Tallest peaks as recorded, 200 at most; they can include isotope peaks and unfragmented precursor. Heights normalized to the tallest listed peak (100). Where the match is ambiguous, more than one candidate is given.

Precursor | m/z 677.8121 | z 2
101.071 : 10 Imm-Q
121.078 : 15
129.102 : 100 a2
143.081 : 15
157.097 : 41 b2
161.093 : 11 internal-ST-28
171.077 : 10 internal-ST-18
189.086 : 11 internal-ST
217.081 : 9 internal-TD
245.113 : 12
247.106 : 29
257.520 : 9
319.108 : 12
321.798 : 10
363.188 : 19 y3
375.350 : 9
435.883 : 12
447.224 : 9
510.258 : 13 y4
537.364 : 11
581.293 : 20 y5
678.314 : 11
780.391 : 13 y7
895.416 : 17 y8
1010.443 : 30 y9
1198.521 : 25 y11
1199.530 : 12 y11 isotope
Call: GVSTDDAQAFSEK
How sure: confident
Modified residues: none
Calculated mass: 1353.6048 Da
Bonds covered: 7 of 12
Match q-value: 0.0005
Observed mass: 1353.610 Da
Order not fixed by the main ion series: G1-V2, S3-T4, A7-Q8, S11-K13

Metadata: The sample originates from Physcomitrium patens. The sample: material: protonema; treatment: low light; mixed genotypes: wild type background (plastid roGFP2 sensor line) and gr1 knockout. Proteolytic enzyme: trypsin. MS/MS on Q Exactive, fragmentation by HCD.